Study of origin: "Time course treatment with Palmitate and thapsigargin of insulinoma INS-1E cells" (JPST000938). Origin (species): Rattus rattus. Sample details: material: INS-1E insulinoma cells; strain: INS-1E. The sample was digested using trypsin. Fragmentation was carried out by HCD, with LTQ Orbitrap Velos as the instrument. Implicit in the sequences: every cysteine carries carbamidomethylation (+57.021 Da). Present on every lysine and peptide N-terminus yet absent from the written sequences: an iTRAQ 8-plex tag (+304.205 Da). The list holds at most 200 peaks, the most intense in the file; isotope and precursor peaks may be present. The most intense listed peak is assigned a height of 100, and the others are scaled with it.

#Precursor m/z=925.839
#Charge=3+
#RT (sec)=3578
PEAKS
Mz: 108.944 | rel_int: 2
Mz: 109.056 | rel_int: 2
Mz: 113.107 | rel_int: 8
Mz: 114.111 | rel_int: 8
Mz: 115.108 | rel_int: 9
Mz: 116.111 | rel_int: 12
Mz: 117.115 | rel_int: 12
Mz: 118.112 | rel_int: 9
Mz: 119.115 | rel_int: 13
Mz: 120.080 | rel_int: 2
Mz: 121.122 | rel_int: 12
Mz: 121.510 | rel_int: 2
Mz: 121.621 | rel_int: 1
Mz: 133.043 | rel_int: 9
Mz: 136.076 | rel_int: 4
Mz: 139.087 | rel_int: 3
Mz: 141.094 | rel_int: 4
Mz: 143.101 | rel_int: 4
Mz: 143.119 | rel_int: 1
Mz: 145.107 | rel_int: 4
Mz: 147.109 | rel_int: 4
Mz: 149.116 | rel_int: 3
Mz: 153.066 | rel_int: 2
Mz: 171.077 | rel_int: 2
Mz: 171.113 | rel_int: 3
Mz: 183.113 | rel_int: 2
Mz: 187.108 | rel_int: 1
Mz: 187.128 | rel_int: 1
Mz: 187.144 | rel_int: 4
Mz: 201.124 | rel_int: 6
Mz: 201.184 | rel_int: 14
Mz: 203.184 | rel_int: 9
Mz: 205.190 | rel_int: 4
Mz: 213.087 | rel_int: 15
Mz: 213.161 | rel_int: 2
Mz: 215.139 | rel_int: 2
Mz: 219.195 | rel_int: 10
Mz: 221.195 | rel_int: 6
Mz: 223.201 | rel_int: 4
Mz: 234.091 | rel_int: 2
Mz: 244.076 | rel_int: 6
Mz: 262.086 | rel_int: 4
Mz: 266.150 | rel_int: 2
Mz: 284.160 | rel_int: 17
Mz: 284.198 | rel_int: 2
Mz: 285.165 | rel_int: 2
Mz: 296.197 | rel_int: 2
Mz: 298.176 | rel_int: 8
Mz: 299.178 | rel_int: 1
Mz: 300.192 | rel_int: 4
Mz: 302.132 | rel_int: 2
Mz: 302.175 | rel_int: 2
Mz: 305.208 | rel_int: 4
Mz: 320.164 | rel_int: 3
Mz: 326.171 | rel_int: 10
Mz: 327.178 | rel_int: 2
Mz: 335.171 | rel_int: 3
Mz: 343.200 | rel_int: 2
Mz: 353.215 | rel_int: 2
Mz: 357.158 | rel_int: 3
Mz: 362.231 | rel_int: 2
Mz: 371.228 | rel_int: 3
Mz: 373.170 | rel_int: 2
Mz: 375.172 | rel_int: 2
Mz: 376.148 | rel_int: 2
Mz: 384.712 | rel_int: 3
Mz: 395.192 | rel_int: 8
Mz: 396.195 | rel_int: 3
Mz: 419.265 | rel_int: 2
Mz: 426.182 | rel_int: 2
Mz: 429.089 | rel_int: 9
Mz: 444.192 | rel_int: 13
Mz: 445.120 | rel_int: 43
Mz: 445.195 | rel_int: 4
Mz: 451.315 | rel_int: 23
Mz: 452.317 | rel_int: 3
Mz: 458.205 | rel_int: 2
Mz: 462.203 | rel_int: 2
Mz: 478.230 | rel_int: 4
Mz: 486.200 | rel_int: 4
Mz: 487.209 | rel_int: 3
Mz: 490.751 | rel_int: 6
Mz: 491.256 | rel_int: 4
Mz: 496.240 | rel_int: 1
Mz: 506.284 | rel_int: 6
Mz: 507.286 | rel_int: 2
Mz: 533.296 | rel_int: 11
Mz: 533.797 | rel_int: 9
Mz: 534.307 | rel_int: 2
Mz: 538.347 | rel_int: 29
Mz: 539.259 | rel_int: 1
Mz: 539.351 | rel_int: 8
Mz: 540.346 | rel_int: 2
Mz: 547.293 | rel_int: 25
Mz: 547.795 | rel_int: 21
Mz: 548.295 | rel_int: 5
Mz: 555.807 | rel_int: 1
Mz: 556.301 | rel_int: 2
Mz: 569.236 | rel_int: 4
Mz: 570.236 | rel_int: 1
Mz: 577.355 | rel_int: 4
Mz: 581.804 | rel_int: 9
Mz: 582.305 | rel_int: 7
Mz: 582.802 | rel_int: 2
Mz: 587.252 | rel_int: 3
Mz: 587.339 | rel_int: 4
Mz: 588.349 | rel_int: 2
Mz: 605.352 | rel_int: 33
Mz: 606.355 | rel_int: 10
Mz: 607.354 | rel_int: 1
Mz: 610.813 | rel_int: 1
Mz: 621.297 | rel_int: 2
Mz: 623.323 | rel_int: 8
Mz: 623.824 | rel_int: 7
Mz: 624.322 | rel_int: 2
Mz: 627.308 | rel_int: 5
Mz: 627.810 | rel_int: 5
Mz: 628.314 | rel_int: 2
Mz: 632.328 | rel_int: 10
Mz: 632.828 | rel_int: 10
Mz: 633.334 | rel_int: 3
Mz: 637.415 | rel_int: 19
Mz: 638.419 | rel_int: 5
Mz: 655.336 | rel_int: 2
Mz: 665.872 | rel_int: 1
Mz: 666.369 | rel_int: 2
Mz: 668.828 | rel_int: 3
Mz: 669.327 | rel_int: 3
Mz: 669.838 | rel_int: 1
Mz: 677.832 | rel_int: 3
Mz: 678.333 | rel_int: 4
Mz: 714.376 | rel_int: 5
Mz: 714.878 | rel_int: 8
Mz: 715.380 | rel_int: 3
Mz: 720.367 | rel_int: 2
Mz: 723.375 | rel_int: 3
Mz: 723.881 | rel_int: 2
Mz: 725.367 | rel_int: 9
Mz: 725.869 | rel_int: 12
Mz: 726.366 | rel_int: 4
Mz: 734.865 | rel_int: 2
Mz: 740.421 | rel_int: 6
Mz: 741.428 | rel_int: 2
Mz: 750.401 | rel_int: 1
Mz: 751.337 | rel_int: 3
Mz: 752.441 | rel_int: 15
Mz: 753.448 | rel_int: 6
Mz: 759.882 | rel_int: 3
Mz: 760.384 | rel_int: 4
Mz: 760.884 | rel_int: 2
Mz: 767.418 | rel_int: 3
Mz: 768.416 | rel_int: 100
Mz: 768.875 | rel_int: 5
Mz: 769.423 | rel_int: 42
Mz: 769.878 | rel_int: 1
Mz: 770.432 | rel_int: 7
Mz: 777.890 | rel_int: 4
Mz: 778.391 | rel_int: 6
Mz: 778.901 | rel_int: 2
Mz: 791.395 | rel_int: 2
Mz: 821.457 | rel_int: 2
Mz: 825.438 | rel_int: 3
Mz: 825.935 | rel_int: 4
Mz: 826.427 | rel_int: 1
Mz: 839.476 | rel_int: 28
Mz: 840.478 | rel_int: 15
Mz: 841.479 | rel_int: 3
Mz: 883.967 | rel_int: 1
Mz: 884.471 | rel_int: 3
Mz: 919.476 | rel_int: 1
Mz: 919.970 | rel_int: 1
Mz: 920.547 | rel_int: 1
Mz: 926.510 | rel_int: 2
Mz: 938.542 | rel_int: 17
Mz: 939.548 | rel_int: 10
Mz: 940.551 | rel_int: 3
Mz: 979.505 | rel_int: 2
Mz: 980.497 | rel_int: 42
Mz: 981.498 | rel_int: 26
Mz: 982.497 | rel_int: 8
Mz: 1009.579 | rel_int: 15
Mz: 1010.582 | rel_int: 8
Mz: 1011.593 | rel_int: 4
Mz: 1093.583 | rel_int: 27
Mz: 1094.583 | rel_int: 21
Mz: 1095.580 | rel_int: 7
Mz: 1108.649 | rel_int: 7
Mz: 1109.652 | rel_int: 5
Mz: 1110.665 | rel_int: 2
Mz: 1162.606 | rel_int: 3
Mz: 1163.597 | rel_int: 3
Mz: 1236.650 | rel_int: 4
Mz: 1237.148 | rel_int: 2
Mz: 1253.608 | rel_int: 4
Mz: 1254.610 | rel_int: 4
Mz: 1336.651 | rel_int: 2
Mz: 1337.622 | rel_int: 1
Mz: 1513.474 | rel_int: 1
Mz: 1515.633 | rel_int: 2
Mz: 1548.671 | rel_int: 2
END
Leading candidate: GGSVYPDICTISLVAVSDVSK
Estimated confidence: near certain, 99%
Calculated mass: 2774.4986 Da
Cleavages seen: 15 of 20
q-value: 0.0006
Peak assignments:
768.42  b5
769.42  b5+i
980.50  b7
605.35  b4
538.35  y2
839.48  y5
1093.58  b8
981.50  b7+i
451.32  y1
1094.58  b8+i
637.42  y3
284.16  internal TIS-H2O
938.54  y6
752.44  y4
1009.58  y7
840.48  y5+i
213.09  internal PD
119.12  reporter ion
121.12  reporter ion
117.12  reporter ion
116.11  reporter ion
939.55  y6+i
326.17  internal PDI
606.36  b4+i
118.11  reporter ion
115.11  reporter ion
133.04  immonium C(cam)
113.11  reporter ion
1010.58  y7+i
982.50  b7+2i
539.35  y2+i
114.11  reporter ion
770.43  b5+2i
1108.65  y8
1095.58  b8+2i
201.12  internal IS
506.28  b3
740.42  a5
753.45  y4+i
244.08  internal CT-H2O
638.42  y3+i
1109.65  y8+i
1253.61  b9
300.19  internal SLV
187.14  internal TI-CO
136.08  immonium Y
262.09  internal CT
305.21  intact tag
486.20  internal PDIC
587.34  b4-H2O
1254.61  b9+i
577.36  a4
1011.59  y7+2i
171.11  internal VA
357.16  internal ICT-H2O
371.23  internal SLVA
452.32  y1+i
487.21  internal PDIC+i
841.48  y5+2i
587.25  internal PDICT
940.55  y6+2i
362.23  b1
302.18  internal TIS
741.43  a5+i
1336.65  b10-H2O
285.17  internal TIS-H2O+i
462.20  internal CTIS
234.09  internal CT-CO
588.35  b4-H2O+i
183.11  internal IS-H2O
327.18  internal PDI+i
373.17  internal AVSD
302.13  internal VSD
821.46  y5-H2O
213.16  internal LV
376.15  internal YPD
215.14  internal TI
507.29  b3+i
375.17  internal ICT
1110.67  y8+2i
540.35  y2+2i
284.20  internal LVA
143.12  internal VA-CO
187.11  internal SV
750.40  b5-H2O
607.35  b4+2i